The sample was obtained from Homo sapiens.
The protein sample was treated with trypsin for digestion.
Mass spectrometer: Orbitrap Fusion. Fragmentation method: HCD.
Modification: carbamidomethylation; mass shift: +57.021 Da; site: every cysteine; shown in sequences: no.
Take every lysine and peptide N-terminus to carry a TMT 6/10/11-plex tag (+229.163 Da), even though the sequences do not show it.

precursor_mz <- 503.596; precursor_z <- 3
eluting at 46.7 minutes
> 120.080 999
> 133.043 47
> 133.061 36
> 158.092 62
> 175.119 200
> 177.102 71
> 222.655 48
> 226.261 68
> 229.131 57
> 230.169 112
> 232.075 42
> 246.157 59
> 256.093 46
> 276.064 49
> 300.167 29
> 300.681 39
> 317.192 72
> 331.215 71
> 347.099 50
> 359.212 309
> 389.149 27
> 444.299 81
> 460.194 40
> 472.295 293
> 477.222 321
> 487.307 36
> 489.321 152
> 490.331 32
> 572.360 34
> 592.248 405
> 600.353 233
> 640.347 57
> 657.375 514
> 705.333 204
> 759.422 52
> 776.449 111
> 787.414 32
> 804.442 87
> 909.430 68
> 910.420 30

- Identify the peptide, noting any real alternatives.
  {"EIQGFLDCAAR": 0.99}

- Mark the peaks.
  120.080 = imm F | 133.043 = imm C(cam) | 158.092 = y1-NH3 | 175.119 = y1 | 229.131 = y2-NH3 | 230.169 = whole tag | 232.075 = int CA | 246.157 = y2 | 276.064 = int DC | 300.167 = y3-NH3 | 317.192 = y3 | 331.215 = a1 | 347.099 = int DCA | 359.212 = b1 | 389.149 = int LDC | 444.299 = a2 | 460.194 = y4-NH3 | 472.295 = b2 | 477.222 = y4 | 572.360 = a3 | 592.248 = y5 | 600.353 = b3 | 640.347 = b4-NH3 | 657.375 = b4 | 705.333 = y6 | 776.449 = a5 | 787.414 = b5-NH3 | 804.442 = b5 | 909.430 = y8

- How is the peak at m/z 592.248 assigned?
  That's y5 at m/z 592.248, in other words the last 5 residues (DCAAR), charge 1+.

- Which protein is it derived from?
  Small ribosomal subunit protein mS37 (CHCHD1, Q96BP2), residues 69 to 79.

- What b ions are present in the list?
  b1, b2, b3, b4 and b5.

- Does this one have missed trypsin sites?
  Zero.